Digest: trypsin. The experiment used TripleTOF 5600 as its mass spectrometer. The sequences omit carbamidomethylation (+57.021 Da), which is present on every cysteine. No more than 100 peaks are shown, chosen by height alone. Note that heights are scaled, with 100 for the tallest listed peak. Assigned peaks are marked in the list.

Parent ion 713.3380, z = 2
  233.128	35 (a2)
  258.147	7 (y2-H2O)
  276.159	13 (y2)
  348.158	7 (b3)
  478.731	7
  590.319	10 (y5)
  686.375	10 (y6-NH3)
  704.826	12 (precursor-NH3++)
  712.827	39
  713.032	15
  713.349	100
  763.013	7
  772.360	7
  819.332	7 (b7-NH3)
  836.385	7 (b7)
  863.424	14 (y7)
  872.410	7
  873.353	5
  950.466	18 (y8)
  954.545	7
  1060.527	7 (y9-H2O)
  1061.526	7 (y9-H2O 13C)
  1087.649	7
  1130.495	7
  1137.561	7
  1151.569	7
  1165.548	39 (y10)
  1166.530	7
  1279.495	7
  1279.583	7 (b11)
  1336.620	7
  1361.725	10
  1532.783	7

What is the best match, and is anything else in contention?
- M(+15.99)ISQSCLSNIEK	confident, 99%

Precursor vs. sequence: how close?
The calculated m/z comes out at 713.3393, for an error of -1.8 ppm.

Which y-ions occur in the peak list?
y2, y5, y7, y8 and y10.

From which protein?
Sulfotransferase 2A8 (Sult2a8, Q8BGL3), residues 227 to 238.

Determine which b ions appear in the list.
b3, b7 and b11.